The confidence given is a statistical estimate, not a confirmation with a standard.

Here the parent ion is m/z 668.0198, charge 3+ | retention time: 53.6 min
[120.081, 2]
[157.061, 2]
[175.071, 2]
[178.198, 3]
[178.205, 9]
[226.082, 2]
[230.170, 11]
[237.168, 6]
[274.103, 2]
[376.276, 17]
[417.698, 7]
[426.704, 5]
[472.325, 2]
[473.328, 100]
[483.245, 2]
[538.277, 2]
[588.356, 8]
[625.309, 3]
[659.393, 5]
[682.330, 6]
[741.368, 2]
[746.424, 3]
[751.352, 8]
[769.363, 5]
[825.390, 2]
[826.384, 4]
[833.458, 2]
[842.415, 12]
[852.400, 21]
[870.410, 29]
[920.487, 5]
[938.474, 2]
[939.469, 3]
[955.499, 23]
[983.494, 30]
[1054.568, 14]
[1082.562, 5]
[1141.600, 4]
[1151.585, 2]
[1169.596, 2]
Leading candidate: RFSFSGSTLVSSSADPK[TMT6plex] (99%)
Mods: a TMT 6/10/11-plex tag on K17 | Chemical formula: C85[13C]4H141N22[15N]O29 | Theoretical neutral mass: 2001.0370 Da | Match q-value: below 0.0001 | Protein match: Neutral alpha-glucosidase AB (Ganab, Q8BHN3) | Location: 864-880 | Neutral mass: 2001.038 Da | Order taken from the database: R1-F4
Marked peaks: 376.276 y1, 473.328 y2, 237.168 y2 2+, 588.356 y3, 659.393 y4, 746.424 y5, 833.458 y6, 920.487 y7, 538.277 b4, 625.309 b5, 682.330 b6, 769.363 b7, 870.410 b8, 983.494 b9, 1082.562 b10, 1169.596 b11, 751.352 b7-H2O, 852.400 b8-H2O, 426.704 b8-H2O 2+, 483.245 b9-H2O 2+, 1151.585 b11-H2O, 741.368 a7, 842.415 a8, 955.499 a9, 1054.568 a10, 1141.600 a11, 157.061 int SS-H2O, 175.071 int SS, 274.103 int SAD, 120.081 immonium F, 230.170 intact tag

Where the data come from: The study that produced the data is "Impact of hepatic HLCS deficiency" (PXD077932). Taxon: Mus musculus. The sample: run type: fraction series; material: liver; genotype: Hlcs floxed; time: 24 h fasted; tmt mix: eGFP-injected control and iCre-injected Hlcs liver knockout; fraction: 13. Protease: trypsin. Instrument: Orbitrap Fusion Lumos (fragmentation by HCD).